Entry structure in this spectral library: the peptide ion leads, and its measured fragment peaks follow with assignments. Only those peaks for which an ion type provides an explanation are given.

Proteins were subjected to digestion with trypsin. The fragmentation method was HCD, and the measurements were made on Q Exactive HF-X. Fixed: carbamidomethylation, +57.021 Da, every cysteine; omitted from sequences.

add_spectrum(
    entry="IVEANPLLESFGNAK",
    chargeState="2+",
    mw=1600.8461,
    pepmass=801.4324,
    data={120.081: (31, "F immonium"), 129.102: (30, "y1-H2O"), 130.086: (14, "y1-NH3"), 147.112: (19, "y1"), 185.165: (72, "a2"), 200.139: (9, "y2-H2O"), 201.123: (10, "y2-NH3"), 213.160: (55, "b2"), 283.141: (10, "internal ANP"), 297.119: (15, "internal EAN-H2O"), 315.129: (12, "internal EAN"), 325.185: (10, "internal NPL"), 342.202: (26, "b3"), 389.215: (12, "y4"), 396.225: (9, "internal ANPL"), 536.280: (12, "y5"), 538.291: (10, "y10 2+"), 623.311: (21, "y6"), 752.354: (24, "y7"), 865.442: (30, "y8"), 961.488: (26, "y9-NH3"), 1075.576: (100, "y10"), 1189.612: (18, "y11"), 1389.688: (12, "y13")}
)
Conf.: very strong

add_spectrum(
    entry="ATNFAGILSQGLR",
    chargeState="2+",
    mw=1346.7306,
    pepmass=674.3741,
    data={101.071: (17, "Q immonium"), 120.081: (98, "F immonium"), 145.097: (8, "a2"), 155.081: (10, "b2-H2O"), 173.093: (10, "b2"), 175.119: (43, "y1"), 242.149: (10, "internal AGI"), 269.124: (21, "b3-H2O"), 287.135: (21, "b3"), 288.202: (13, "y2"), 434.202: (10, "b4"), 560.314: (33, "y5"), 786.481: (25, "y7"), 843.508: (100, "y8"), 914.542: (88, "y9"), 1061.607: (26, "y10")}
)
Conf.: very strong